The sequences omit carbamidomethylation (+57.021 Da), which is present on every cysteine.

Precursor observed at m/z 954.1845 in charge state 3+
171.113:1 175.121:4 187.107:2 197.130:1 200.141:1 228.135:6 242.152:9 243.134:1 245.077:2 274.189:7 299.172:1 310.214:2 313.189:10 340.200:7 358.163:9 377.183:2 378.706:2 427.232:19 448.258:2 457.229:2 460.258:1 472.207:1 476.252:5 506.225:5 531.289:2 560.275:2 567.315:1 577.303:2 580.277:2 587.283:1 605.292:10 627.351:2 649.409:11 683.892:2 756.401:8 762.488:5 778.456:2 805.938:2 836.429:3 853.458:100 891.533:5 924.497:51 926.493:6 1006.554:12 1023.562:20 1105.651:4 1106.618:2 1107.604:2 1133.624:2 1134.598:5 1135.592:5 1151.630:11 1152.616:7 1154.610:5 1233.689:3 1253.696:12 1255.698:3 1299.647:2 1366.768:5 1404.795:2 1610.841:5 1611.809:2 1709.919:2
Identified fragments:
175.12  y1+
274.19  y2+
460.26  y4+
531.29  y5+
756.40  y7+
378.71  y7++
853.46  y8+
427.23  y8++
924.50  y9+
1023.56  y10+
1151.63  y11+
242.15  b3+
313.19  b4+
476.25  b5+
605.29  b6+
1154.61  b11+
1253.70  b12+
627.35  b12++
1366.77  b13+
683.89  b13++
1610.84  b15+
805.94  b15++
1709.92  b16+
836.43  y8-NH3+
1133.62  y11-H2O+
1134.60  y11-NH3+
567.32  y11-H2O++
587.28  b6-H2O+
448.26  a5+
577.30  a6+
171.11  int AV
200.14  int VQ-CO
228.14  int VQ
243.13  int IE
245.08  int ED
299.17  int QVA
310.21  int PLV
340.20  int PNK
358.16  int IED
457.23  int VIED
472.21  int EDVQ
580.28  int PPQAGE
649.41  int PNKPLV
1135.59  y11-NH3+ 13C
Proposed sequence: AAVAYEPNKPLVIEDVQVAPPQAGEVR
Certainty: near certain
Next best: none
Mods: none | Molecular formula: C128H206N34O40 | Theoretical neutral mass: 2859.5131 Da | Precursor mass error: +6.5 ppm | Share of listed intensity explained: 85% | Backbone bonds with an ion: 17 of 26 | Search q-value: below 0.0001 | Precursor neutral mass: 2859.532 Da | Order not fixed by the main ion series: A1-V3, P7-L11, E14-D15, P21-Q22, G24-E25

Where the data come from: Biological source: Arabidopsis thaliana. The sample: strain: Col-0; genotype: wild type; material: seedlings (cotyledons); treatment: lincomycin; time: 6 days after sowing; extract: soluble protein fraction. Proteolytic enzyme: trypsin. MS/MS acquired on Q Exactive.